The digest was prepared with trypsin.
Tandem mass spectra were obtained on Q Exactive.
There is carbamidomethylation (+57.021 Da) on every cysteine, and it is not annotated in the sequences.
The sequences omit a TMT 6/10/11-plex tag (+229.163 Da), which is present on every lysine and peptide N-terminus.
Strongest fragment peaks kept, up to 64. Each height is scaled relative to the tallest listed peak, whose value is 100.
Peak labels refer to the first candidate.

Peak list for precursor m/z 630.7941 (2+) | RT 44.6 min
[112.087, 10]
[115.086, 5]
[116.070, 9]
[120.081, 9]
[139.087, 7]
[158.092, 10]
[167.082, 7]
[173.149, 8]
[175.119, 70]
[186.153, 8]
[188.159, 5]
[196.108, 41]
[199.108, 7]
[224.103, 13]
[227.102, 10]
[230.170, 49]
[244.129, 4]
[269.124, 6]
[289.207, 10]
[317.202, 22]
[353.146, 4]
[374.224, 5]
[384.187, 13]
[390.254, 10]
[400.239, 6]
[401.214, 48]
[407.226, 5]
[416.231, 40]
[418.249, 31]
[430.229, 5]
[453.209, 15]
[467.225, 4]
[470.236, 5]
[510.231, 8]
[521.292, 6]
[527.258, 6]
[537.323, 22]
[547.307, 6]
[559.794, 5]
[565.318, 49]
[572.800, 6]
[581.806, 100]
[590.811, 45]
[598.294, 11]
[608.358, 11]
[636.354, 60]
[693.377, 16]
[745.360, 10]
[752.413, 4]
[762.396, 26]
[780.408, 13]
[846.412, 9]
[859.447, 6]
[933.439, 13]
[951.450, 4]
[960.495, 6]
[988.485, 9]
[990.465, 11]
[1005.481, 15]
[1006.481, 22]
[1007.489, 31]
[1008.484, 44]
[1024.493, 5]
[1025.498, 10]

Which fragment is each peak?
{"R-NH3 immonium": 112.09, "F immonium": 120.08, "y_1-NH3+": 158.09, "y_1+": 175.12, "internal-PE-CO": 199.11, "internal-PE": 227.10, "cleaved tag": 230.17, "a_1+": 289.21, "b_1+": 317.20, "y_3-NH3+": 384.19, "a_2+": 390.25, "b_2-H2O+": 400.24, "y_3+": 401.21, "b_2+": 418.25, "y_4-H3PO4+": 470.24, "y_5-H3PO4+": 527.26, "a_3+": 537.32, "b_3-H2O+": 547.31, "b_3+": 565.32, "prec-H3PO4++": 581.81, "y_6-H3PO4+": 598.29, "a_4+": 608.36, "b_4+": 636.35, "b_5+": 693.38, "y_7-H3PO4+": 745.36, "b_6-H3PO4+": 762.40, "y_8-H3PO4+": 846.41, "b_7-H3PO4+": 859.45, "b_8-H3PO4+": 988.49}

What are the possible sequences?
STFAGS(ph)PER - near certain, 99%

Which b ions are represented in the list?
b1, b2, b3, b4 and b5.

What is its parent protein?
CWF19-like protein 2 (CWF19L2, Q2TBE0), residues 474 to 482.

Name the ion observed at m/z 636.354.
That's b_4+ at m/z 636.354, in other words the first 4 residues (STFA), charge 1+.

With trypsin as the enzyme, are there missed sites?
None.